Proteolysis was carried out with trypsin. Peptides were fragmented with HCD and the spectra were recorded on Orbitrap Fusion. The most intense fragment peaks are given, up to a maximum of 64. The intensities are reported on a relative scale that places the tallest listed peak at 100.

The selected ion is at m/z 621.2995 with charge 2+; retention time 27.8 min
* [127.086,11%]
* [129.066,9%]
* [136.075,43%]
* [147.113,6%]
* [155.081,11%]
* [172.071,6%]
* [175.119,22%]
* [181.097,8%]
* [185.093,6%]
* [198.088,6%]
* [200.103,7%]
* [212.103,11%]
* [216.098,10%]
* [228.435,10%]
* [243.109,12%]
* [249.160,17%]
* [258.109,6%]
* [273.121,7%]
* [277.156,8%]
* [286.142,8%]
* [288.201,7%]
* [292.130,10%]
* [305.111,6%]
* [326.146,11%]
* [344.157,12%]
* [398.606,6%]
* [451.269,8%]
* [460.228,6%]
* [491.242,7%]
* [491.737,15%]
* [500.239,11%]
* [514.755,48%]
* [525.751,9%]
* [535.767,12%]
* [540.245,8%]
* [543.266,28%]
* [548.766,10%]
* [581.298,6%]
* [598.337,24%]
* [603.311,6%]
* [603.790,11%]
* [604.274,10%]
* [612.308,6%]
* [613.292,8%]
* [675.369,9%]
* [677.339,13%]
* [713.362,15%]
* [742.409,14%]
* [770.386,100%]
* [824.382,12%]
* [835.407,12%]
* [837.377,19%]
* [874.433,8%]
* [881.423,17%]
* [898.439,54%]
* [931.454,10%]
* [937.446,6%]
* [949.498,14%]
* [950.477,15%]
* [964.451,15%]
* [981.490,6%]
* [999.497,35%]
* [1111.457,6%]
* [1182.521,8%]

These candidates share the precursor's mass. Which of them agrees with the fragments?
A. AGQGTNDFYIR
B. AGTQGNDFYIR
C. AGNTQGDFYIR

C fits best. Match counts for b and y ions: 6 for A, 6 for B and 11 for C.

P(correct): 0.99
Peak assignments: 175.119 [y(1)], 288.201 [y(2)], 451.269 [y(3)], 598.337 [y(4)], 713.362 [y(5)], 770.386 [y(6)], 898.439 [y(7)], 999.497 [y(8)], 129.066 [b(2)], 243.109 [b(3)], 344.157 [b(4)], 881.423 [y(7)-NH3], 981.490 [y(8)-H2O], 491.242 [y(8)-H2O^2], 491.737 [y(8)-NH3^2], 548.766 [y(9)-NH3^2], 326.146 [b(4)-H2O], 172.071 [internal-GN], 198.088 [internal-NT-H2O], 216.098 [internal-NT], 249.160 [internal-YI-CO], 273.121 [internal-GNT], 277.156 [internal-YI], 136.075 [immonium Y]